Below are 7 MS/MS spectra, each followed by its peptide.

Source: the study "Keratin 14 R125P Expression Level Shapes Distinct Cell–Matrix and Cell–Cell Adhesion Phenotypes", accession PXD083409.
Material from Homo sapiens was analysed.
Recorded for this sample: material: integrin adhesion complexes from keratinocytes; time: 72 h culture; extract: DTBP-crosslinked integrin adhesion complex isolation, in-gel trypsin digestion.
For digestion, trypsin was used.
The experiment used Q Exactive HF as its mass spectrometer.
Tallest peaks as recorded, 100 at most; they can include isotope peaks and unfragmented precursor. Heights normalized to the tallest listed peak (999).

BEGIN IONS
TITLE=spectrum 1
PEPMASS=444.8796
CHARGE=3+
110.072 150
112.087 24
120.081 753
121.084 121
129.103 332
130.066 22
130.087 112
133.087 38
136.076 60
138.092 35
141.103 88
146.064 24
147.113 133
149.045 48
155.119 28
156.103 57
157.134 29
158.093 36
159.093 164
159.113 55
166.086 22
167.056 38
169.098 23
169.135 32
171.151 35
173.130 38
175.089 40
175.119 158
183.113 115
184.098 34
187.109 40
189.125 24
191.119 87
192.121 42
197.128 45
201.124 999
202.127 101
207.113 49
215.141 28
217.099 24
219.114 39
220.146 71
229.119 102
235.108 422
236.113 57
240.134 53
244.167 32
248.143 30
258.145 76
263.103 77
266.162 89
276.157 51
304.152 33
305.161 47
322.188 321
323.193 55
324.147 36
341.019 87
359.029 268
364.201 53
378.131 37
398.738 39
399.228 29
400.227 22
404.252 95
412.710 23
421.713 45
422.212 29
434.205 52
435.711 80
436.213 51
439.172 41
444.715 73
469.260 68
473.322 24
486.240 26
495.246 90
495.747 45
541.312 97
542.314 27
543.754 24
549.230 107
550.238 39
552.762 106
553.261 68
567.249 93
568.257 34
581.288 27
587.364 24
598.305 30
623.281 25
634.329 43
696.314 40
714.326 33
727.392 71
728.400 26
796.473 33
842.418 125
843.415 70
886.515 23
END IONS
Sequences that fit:
- DLDFDWHKEK 99%
Modifications: none | Precursor mass error: +1.8 ppm | Share of listed intensity explained: 59% | Bonds covered: 8 of 9 | Precursor neutral mass: 1331.617 Da
Explained peaks:
Imm-H	110.072
Imm-F	120.081
Imm-F isotope	121.084
y1-H2O	129.103
y2-NH3++	130.066
y1-NH3	130.087
y1	147.113
Imm-W	159.093
a2	201.124
a2 isotope	202.127
b2	229.119
int. DF-CO	235.108
int. DF-CO isotope	236.113
y2-H2O	258.145
int. DF	263.103
int. HK	266.162
y2	276.157
int. WH	324.147
y5++	364.201
int. DFD	378.131
y3	404.252
y6-H2O++	412.710
y6++	421.713
y6++ isotope	422.212
int. DWH	439.172
y7-H2O++	486.240
y7++	495.246
y7++ isotope	495.747
y4	541.312
y4 isotope	542.314
y8-H2O++	543.754
y8++	552.762
y8++ isotope	553.261
int. WHKE	581.288
y5	727.392
y5 isotope	728.400
y6	842.418
y6 isotope	843.415

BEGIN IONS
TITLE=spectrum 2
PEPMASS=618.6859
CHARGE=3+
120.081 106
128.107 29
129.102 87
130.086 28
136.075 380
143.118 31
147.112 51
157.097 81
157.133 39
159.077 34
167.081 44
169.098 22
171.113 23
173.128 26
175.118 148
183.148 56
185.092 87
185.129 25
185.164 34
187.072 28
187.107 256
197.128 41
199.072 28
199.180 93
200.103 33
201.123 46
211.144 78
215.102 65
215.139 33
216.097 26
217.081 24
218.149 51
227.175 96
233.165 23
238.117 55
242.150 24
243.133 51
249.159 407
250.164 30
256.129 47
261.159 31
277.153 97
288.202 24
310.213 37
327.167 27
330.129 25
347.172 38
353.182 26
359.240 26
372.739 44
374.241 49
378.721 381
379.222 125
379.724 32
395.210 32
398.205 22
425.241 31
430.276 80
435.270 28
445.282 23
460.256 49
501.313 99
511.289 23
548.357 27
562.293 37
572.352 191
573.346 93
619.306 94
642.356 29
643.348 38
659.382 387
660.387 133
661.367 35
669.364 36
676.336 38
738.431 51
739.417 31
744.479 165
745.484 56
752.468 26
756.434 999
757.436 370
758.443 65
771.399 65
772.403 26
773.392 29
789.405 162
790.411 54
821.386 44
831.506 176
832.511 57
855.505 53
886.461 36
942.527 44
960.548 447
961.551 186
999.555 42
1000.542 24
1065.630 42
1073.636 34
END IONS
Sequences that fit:
- ILFAQSEPLVPSAAALAR 99%
Modifications: none | Precursor mass error: -2.8 ppm | Share of listed intensity explained: 59% | Bonds covered: 14 of 17 | Precursor neutral mass: 1853.036 Da
Explained peaks:
Imm-F	120.081
int. PS-CO	157.097
int. AL-CO	157.133
int. SA	159.077
int. PS-H2O	167.081
y1	175.118
int. PL-CO	183.148
int. PS	185.092
int. AL	185.129
int. VP	197.128
int. SE-H2O	199.072
a2	199.180
int. AQ	200.103
int. PL	211.144
int. QS	216.097
int. SE	217.081
b2	227.175
int. LF-CO	233.165
int. PSA-H2O	238.117
int. PSA	256.129
int. LF	261.159
int. PLV	310.213
int. PSAA	327.167
int. FAQ	347.172
y3	359.240
b3	374.241
y8++	378.721
y8++ isotope	379.222
y8++ 2nd isotope	379.724
int. PSAAA	398.205
y4	430.276
b4	445.282
int. LFAQ	460.256
y5	501.313
int. PSAAAL	511.289
y6	572.352
b5	573.346
b6-H2O	642.356
b6-NH3	643.348
y7	659.382
y7 isotope	660.387
y8-H2O	738.431
y8-NH3	739.417
y8	756.434
y8 isotope	757.436
y8 2nd isotope	758.443
b7-H2O	771.399
b7-H2O isotope	772.403
b7	789.405
b7 isotope	790.411
y9	855.505
b8	886.461
b9	999.555
y11	1065.630

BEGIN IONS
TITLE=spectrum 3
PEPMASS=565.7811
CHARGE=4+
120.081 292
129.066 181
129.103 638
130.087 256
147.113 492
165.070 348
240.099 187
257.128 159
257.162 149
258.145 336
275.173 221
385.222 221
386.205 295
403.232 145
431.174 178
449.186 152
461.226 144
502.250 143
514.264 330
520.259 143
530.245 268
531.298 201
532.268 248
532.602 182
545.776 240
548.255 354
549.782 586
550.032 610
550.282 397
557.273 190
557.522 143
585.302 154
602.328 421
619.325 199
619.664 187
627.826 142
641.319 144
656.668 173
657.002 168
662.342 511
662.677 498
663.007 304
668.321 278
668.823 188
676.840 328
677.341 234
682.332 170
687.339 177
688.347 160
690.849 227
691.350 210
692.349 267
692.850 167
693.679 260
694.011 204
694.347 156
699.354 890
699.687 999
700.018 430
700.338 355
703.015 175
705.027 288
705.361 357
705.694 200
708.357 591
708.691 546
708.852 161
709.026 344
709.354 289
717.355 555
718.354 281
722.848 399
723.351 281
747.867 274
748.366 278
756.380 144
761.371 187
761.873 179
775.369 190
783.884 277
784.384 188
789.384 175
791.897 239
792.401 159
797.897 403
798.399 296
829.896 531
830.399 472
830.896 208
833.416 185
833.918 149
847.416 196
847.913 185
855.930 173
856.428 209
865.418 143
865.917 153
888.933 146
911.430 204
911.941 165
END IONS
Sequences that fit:
- M[+15.9949]QEEVVRREEAAVDAQQQK 99%
Modifications: oxidation on M1 | Precursor mass error: +1.7 ppm | Share of listed intensity explained: 40% | Bonds covered: 10 of 18 | Precursor neutral mass: 2259.095 Da
Explained peaks:
y1-H2O	129.103
y1-NH3	130.087
y1	147.113
y2-H2O	257.162
y2-NH3	258.145
y2	275.173
y3-H2O	385.222
y3-NH3	386.205
y3	403.232
y4-NH3	514.264
parent-CH4SO++++	549.782
parent-CH4SO++++ isotope	550.032
parent-CH4SO++++ 2nd isotope	550.282
y5-NH3	585.302
y5	602.328
y16+++	619.325
y16+++ isotope	619.664
y17+++	662.342
y17+++ isotope	662.677
y17+++ 2nd isotope	663.007
y18+++	705.027
y18+++ isotope	705.361
y18+++ 2nd isotope	705.694
y6	717.355
y6 isotope	718.354
b12++	722.848
b12++ isotope	723.351
y13-NH3++	756.380
b14++	829.896
b14++ isotope	830.399
b14++ 2nd isotope	830.896
b15++	865.418
b15++ isotope	865.917

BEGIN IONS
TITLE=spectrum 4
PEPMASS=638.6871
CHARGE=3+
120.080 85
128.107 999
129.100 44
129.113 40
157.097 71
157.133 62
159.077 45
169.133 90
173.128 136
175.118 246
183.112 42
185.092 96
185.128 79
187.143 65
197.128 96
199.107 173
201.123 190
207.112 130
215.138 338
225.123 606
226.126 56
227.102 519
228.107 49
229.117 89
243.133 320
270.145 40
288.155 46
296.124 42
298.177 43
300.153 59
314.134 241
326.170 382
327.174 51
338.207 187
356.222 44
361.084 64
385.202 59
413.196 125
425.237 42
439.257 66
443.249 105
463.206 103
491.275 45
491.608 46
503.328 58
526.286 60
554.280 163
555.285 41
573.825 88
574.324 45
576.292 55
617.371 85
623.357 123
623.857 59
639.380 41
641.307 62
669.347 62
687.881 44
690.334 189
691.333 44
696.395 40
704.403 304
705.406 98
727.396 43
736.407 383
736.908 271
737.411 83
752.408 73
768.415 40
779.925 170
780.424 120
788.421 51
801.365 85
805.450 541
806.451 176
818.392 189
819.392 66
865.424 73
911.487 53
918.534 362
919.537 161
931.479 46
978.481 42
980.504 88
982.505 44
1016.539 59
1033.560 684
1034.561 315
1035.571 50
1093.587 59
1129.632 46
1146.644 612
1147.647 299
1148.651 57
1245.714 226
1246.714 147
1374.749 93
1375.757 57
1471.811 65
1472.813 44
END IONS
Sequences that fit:
- ELLSPYSPVLKFFM[+15.9949]VK 90%
Modifications: oxidation on M14 | Precursor mass error: +1.2 ppm | Share of listed intensity explained: 27% | Bonds covered: 4 of 15 | Precursor neutral mass: 1913.039 Da
Explained peaks:
Imm-F	120.080
a2	215.138
b2-H2O	225.123
b2-H2O isotope	226.126
b2	243.133
int. LSP	298.177
b3-H2O	338.207
b3	356.222
b4-H2O	425.237
b4	443.249
y5-CH4SO	623.357
b12++	687.881
y12-CH4SO++	704.403
y12-H2O++	727.396
y12++	736.407
y12++ isotope	736.908
y12++ 2nd isotope	737.411
b13-H2O++	752.408
y13++	779.925
y13++ isotope	780.424
y7-NH3	911.487
b12	1374.749
b12 isotope	1375.757
y12	1471.811
y12 isotope	1472.813

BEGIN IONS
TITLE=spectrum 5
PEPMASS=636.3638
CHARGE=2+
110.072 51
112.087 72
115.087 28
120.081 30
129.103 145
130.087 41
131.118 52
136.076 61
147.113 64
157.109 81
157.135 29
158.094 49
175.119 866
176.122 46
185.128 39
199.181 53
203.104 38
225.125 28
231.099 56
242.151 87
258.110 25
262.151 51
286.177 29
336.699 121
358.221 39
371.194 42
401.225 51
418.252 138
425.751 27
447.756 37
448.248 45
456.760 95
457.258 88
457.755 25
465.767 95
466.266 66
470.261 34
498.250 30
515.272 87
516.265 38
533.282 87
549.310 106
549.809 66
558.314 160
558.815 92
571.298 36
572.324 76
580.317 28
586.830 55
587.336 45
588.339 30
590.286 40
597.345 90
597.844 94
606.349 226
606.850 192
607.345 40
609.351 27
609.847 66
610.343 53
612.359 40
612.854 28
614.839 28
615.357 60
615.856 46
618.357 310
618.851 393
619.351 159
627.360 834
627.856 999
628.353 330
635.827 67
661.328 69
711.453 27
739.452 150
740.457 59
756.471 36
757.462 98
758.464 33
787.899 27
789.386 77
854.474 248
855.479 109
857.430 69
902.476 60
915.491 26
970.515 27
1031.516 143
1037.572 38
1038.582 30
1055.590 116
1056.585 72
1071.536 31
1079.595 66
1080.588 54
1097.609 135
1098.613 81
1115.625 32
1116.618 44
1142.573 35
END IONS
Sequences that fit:
- LLDQLRDSRR 99%
Modifications: none | Precursor mass error: +1.9 ppm | Share of listed intensity explained: 52% | Bonds covered: 5 of 9 | Precursor neutral mass: 1270.713 Da
Explained peaks:
Imm-R-NH3	112.087
y1-H2O	157.109
y1-NH3	158.094
y1	175.119
y1 isotope	176.122
a2	199.181
int. QL	242.151
y3-NH3	401.225
y3	418.252
y7-H2O++	456.760
y7-H2O++ isotope	457.258
y7-H2O++ 2nd isotope	457.755
y7++	465.767
y7++ isotope	466.266
b4	470.261
y4-H2O	515.272
y4	533.282
b9++	549.310
b9++ isotope	549.809
parent-H2O++	627.360
parent-NH3++	627.856
parent-NH3++ isotope	628.353
a6	711.453
b6	739.452
b6 isotope	740.457
b7	854.474
b7 isotope	855.479
b9-H2O	1079.595
b9	1097.609
b9 isotope	1098.613

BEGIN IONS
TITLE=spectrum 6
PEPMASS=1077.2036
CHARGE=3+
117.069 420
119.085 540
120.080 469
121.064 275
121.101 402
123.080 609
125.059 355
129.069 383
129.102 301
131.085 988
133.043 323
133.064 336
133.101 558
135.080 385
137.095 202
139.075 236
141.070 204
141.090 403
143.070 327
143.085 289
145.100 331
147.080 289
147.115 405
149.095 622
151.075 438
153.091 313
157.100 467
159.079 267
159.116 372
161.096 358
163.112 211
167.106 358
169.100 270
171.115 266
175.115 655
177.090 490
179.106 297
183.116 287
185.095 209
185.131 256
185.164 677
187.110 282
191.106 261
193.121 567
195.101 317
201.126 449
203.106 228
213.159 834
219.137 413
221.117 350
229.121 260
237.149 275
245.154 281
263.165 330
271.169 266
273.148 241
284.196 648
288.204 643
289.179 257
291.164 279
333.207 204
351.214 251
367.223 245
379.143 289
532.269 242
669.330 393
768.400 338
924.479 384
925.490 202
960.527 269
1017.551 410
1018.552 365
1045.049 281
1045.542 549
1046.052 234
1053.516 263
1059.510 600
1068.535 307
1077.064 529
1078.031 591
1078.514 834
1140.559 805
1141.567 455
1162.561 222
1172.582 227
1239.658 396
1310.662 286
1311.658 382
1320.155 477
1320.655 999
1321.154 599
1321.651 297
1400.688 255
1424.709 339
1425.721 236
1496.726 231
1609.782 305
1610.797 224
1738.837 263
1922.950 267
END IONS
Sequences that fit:
- LVAFC[+57.0215]PFASSQVALENANAVSEGVVHEDLR 99%
Modifications: carbamidomethylation on C5 | Precursor mass error: +0.5 ppm | Share of listed intensity explained: 33% | Bonds covered: 17 of 29 | Precursor neutral mass: 3228.589 Da
Explained peaks:
Imm-F	120.080
Imm-C(cam)	133.043
y1	175.115
a2	185.164
b2	213.159
b3	284.196
y2	288.204
int. AFC[+57.0215]	379.143
y4	532.269
y5	669.330
y6	768.400
y8	924.479
y8 isotope	925.490
y9	1053.516
y10	1140.559
y10 isotope	1141.567
y22++	1162.561
y12	1310.662
y25-NH3++	1311.658
y25++	1320.155
y25++ isotope	1320.655
y25++ 2nd isotope	1321.154
y25++ 3rd isotope	1321.651
y13	1424.709
y13 isotope	1425.721
y15	1609.782
y15 isotope	1610.797
y16	1738.837
y18	1922.950

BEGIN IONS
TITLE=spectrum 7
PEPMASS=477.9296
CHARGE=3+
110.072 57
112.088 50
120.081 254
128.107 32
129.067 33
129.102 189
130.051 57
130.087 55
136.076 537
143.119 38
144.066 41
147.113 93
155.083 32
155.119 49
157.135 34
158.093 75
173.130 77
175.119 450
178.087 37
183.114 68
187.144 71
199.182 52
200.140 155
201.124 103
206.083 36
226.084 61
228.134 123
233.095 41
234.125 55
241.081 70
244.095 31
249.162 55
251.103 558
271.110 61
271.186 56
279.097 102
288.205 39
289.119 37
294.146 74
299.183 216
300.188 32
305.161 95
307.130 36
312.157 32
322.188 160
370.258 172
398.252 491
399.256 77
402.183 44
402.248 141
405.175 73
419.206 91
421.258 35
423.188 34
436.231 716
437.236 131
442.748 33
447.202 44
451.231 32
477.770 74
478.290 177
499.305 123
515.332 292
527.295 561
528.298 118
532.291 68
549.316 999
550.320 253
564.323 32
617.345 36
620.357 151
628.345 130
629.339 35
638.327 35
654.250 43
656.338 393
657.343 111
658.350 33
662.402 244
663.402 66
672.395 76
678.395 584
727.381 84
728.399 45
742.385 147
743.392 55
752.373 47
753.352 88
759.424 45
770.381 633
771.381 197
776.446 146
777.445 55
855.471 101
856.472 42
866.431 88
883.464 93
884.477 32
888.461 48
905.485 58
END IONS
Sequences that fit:
- RAAVEENLLNFR 99%
Modifications: none | Precursor mass error: +2.8 ppm | Share of listed intensity explained: 62% | Bonds covered: 9 of 11 | Precursor neutral mass: 1430.767 Da
Explained peaks:
Imm-R-NH3	112.088
Imm-F	120.081
y1-NH3	158.093
y1	175.119
int. NL-CO	200.140
int. EN-H2O	226.084
int. NL	228.134
int. EN	244.095
a3	271.186
b3	299.183
b3 isotope	300.188
y2-NH3	305.161
y2	322.188
a4	370.258
b4	398.252
b4 isotope	399.256
y3-NH3	419.206
y3	436.231
y3 isotope	437.236
b5	527.295
b5 isotope	528.298
y4-NH3	532.291
y4	549.316
y4 isotope	550.320
a6	628.345
b11++	629.339
b6	656.338
b6 isotope	657.343
b6 2nd isotope	658.350
y5	662.402
y5 isotope	663.402
a7	742.385
a7 isotope	743.392
b7-H2O	752.373
b7-NH3	753.352
y6-NH3	759.424
b7	770.381
b7 isotope	771.381
y6	776.446
y6 isotope	777.445
a8	855.471
a8 isotope	856.472
b8-NH3	866.431
b8	883.464
y7-NH3	888.461
y7	905.485